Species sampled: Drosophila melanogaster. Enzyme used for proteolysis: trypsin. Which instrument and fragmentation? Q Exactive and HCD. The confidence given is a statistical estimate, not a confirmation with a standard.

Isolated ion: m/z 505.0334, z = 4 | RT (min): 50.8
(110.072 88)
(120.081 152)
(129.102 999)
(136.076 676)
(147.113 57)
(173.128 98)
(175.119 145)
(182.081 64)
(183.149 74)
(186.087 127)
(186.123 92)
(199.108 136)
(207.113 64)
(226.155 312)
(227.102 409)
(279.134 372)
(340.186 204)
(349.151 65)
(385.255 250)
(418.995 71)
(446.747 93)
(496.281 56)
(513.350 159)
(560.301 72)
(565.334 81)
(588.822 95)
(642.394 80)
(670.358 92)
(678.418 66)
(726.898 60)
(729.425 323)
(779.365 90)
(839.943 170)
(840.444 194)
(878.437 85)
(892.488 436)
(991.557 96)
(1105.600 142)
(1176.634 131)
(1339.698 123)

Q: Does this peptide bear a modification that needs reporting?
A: No.

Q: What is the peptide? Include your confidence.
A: IPKPEIYANVYSEKPIR
Estimated probability: 99%

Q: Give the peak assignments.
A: 175.119 [y(1)], 385.255 [y(3)], 513.350 [y(4)], 642.394 [y(5)], 729.425 [y(6)], 892.488 [y(7)], 446.747 [y(7)(2+)], 991.557 [y(8)], 496.281 [y(8)(2+)], 1105.600 [y(9)], 1176.634 [y(10)], 588.822 [y(10)(2+)], 1339.698 [y(11)], 670.358 [y(11)(2+)], 726.898 [y(12)(2+)], 839.943 [y(14)(2+)], 560.301 [y(14)(3+)], 565.334 [b(5)], 678.418 [b(6)], 183.149 [a(2)], 186.087 [int. AN], 199.108 [int. PE-28], 226.155 [int. PK], 227.102 [int. PE], 340.186 [int. PEI], 349.151 [int. YAN], 136.076 [Imm-Y], 840.444 [y(14)(2+) 13C]

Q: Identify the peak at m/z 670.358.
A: That peak, m/z 670.358, is y(11)(2+): the last 11 residues (YANVYSEKPIR), charge 2+.